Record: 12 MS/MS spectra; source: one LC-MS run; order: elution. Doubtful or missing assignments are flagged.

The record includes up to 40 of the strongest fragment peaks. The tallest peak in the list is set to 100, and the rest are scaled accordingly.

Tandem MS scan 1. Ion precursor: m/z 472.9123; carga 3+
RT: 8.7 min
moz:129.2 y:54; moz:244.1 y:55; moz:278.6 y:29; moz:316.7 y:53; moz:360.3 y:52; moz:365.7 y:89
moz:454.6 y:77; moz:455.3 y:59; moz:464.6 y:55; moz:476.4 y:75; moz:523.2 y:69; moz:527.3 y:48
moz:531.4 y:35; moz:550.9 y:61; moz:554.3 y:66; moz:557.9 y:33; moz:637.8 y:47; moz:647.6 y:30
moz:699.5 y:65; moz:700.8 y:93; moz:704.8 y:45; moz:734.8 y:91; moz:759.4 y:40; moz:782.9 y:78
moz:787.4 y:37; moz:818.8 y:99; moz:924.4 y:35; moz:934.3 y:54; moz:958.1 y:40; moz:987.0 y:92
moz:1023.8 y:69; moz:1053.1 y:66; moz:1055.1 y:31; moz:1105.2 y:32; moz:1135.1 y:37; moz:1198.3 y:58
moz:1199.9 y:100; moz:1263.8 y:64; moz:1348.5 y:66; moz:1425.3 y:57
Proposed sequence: not identified

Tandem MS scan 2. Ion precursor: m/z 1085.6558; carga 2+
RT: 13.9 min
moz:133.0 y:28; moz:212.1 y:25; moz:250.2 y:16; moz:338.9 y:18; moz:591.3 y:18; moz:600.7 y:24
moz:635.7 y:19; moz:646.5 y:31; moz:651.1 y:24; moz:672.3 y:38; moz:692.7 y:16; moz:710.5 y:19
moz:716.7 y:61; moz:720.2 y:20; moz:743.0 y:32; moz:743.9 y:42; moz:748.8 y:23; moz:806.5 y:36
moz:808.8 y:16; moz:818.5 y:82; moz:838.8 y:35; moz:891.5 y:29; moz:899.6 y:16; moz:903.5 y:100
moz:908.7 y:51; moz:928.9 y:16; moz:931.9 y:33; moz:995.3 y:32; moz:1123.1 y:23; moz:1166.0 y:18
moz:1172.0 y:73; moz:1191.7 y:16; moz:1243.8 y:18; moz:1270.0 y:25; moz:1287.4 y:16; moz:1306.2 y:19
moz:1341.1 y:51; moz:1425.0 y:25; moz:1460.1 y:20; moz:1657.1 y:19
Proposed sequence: not identified

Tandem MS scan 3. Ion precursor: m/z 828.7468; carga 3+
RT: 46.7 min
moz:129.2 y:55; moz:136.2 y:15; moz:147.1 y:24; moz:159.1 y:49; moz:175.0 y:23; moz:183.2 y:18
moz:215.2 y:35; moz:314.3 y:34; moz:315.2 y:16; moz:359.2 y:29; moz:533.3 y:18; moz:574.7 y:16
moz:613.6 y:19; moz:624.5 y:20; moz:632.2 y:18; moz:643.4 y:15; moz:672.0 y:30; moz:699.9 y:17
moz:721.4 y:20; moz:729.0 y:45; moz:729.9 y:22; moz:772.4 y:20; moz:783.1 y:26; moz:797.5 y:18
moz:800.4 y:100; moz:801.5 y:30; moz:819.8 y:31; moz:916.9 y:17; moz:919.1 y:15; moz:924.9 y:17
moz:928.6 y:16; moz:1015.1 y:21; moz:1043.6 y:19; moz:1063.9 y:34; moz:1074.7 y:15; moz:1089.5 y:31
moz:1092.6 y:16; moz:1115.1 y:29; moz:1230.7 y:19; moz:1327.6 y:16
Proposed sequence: no confident match

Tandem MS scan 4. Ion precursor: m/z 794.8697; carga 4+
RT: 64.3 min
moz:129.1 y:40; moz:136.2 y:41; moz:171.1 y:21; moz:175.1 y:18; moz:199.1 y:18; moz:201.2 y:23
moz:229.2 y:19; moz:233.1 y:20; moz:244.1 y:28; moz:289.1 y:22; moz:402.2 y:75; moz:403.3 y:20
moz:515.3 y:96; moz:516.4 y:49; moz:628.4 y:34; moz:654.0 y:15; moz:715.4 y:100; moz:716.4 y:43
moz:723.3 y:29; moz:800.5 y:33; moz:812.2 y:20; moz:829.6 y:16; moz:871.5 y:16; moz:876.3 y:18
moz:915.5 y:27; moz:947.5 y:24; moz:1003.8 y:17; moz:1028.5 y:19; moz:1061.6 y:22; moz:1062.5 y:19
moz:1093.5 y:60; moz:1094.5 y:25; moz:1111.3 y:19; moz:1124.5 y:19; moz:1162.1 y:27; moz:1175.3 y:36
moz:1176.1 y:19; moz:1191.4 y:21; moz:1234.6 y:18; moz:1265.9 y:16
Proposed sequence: unidentified

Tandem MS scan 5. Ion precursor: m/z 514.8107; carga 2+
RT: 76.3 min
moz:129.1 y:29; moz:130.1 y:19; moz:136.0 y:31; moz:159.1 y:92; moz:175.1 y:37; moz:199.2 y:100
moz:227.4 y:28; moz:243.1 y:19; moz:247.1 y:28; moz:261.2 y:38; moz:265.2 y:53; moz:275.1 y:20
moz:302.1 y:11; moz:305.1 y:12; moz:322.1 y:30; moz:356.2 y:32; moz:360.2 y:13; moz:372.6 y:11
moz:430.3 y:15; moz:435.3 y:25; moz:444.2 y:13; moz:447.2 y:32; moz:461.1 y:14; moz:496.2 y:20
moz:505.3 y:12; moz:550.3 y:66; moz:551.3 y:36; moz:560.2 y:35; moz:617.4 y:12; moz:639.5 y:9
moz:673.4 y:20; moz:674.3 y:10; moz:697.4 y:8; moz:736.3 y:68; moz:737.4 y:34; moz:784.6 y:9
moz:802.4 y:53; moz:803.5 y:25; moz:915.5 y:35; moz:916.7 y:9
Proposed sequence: LLELLWNK (prob. 0.95)
Mass error: +0.2 ppm
Fragment ions:
| m/z | ion |
|---|---|
| 129.1 | y1-H2O |
| 159.1 | imm(W) |
| 199.2 | a2 |
| 243.1 | y2-H2O |
| 261.2 | y2 |
| 356.2 | b3 |
| 447.2 | y3 |
| 560.2 | y4 |
| 673.4 | y5 |
| 674.3 | y5 13C |
| 802.4 | y6 |
| 803.5 | y6 13C |
| 915.5 | y7 |
| 916.7 | y7 13C |

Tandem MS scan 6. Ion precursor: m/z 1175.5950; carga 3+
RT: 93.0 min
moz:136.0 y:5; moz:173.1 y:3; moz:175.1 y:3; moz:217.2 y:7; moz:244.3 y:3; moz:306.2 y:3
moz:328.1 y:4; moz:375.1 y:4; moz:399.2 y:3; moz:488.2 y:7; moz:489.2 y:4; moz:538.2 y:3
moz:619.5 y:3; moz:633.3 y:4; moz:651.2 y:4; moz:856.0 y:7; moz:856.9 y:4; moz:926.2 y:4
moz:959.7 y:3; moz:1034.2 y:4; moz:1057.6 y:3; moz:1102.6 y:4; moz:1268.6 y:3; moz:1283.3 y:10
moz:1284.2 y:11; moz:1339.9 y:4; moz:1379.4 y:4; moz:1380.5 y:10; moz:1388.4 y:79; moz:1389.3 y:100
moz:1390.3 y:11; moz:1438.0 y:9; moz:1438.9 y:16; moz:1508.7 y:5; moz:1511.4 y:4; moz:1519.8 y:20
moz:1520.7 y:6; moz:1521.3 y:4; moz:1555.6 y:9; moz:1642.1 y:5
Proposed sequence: MITAAYVPLPTYHSLFPDSMTSTQPLFPSRR (prob. 0.90)
Mass error: -0.0 ppm
Fragment ions:
| m/z | ion |
|---|---|
| 136.0 | imm(Y) |
| 175.1 | y1 |
| 217.2 | a2 |
| 328.1 | b3-H2O |
| 399.2 | b4-H2O |
| 488.2 | b5 |
| 633.3 | b6-H2O |
| 651.2 | b6 |
| 856.0 | y22+++ |
| 1034.2 | y18++ |
| 1057.6 | b10 |
| 1102.6 | y19++ |
| 1283.3 | y22++ |
| 1339.9 | y23++ |
| 1388.4 | y24++ |
| 1438.0 | y25++ |

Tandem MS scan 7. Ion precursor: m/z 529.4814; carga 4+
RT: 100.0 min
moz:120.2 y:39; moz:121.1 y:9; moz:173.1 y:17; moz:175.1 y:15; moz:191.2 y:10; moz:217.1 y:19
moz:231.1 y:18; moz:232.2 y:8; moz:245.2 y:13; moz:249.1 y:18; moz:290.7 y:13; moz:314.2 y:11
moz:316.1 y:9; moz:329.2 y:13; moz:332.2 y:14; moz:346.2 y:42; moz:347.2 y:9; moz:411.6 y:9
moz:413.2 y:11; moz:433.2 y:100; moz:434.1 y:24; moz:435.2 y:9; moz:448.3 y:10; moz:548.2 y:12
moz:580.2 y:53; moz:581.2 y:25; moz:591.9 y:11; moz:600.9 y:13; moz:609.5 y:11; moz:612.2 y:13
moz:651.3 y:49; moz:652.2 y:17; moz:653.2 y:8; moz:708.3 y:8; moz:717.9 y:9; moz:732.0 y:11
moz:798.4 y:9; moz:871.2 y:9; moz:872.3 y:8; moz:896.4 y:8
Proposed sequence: no peptide assigned

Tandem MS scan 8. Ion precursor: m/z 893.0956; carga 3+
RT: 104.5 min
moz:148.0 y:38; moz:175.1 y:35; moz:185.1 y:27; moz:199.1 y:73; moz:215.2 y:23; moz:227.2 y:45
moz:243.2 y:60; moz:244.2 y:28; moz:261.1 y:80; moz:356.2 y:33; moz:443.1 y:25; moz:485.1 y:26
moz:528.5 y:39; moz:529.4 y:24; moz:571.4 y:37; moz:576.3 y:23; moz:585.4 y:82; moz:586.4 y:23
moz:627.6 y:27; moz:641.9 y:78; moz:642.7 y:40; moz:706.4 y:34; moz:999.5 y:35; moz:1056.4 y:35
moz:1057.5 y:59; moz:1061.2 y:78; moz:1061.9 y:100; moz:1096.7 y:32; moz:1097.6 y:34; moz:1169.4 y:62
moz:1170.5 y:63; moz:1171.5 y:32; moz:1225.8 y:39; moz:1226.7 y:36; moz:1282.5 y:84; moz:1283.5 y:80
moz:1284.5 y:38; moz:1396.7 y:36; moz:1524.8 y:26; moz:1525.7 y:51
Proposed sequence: none found

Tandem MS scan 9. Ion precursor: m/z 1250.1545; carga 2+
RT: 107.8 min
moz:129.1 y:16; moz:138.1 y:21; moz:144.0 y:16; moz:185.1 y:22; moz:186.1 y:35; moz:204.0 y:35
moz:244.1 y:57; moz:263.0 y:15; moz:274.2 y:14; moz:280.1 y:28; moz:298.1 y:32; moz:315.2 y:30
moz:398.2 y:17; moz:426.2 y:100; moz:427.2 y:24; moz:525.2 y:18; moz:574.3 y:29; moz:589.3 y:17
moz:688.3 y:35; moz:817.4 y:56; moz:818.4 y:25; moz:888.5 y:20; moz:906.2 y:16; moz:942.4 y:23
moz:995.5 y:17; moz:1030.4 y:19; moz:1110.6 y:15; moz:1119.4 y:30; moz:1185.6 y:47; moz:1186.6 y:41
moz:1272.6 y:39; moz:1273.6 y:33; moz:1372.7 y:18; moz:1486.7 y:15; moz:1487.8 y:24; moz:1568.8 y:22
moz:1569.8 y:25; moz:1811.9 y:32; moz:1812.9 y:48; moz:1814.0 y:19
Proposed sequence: VYPSLQPDIDVSPSLAPLFTDPK (prob. 0.90)
Mass error: -0.0 ppm
Fragment ions:
| m/z | ion |
|---|---|
| 129.1 | y1-H2O |
| 244.1 | y2 |
| 263.0 | b2 |
| 589.3 | y5-H2O |
| 688.3 | b6 |
| 817.4 | y7 |
| 818.4 | y7 13C |
| 888.5 | y8 |
| 995.5 | b9-H2O |
| 1110.6 | b10-H2O |
| 1119.4 | y21++ |
| 1185.6 | y11 |
| 1186.6 | y11 13C |
| 1272.6 | y12 |
| 1273.6 | y12 13C |
| 1486.7 | y14 |
| 1811.9 | y17 |

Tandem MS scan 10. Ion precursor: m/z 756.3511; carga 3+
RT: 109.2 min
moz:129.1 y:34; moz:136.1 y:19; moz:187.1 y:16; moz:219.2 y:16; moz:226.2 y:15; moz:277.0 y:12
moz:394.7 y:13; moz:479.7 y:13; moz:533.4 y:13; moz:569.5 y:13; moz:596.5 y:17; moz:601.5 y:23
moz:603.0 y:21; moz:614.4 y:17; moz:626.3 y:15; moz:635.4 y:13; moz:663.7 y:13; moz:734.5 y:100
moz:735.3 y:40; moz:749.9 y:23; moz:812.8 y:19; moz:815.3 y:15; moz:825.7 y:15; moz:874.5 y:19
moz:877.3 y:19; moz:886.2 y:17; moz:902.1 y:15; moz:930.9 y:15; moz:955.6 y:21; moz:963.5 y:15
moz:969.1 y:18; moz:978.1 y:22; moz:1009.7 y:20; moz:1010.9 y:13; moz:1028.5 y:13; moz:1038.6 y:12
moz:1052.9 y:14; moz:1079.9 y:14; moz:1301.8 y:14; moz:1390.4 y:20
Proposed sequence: unassigned

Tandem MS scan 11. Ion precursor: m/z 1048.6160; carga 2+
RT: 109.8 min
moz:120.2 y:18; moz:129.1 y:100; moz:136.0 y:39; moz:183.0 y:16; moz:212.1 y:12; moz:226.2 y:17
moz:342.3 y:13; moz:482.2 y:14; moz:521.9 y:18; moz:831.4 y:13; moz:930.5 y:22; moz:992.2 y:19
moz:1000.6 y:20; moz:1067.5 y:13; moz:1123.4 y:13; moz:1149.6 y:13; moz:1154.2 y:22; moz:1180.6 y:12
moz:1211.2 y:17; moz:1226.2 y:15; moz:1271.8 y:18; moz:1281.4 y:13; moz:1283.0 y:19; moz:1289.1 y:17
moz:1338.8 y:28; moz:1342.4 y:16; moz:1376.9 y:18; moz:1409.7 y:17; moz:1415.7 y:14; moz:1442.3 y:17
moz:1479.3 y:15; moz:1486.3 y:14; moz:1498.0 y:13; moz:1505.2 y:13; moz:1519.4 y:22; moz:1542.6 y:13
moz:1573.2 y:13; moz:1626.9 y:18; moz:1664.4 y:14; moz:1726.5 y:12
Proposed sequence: no peptide assigned

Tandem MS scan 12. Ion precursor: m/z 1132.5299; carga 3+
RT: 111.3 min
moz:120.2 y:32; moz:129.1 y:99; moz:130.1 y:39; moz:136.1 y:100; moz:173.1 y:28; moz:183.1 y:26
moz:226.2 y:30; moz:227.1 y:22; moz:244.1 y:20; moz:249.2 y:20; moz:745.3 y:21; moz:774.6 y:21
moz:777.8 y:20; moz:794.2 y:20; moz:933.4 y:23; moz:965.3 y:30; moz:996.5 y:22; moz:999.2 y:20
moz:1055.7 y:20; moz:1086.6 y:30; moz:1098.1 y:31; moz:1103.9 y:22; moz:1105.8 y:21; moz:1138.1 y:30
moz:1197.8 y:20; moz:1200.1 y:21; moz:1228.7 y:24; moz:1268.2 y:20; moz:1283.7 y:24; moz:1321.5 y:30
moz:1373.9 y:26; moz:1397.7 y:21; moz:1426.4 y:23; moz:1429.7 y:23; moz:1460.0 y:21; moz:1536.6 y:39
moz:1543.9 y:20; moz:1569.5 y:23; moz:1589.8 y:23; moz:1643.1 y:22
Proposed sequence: no confident match

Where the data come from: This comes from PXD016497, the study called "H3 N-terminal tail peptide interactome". Sample organism: Xenopus laevis. Sample details: material: egg extract; extract: biotinylated H3.3 N-terminal tail peptide pull-down, streptavidin beads. Cleavage enzyme: trypsin. Fragment spectra were generated by HCD and measured on Orbitrap Fusion. Fragment masses are of low resolution, good to about 0.5 m/z.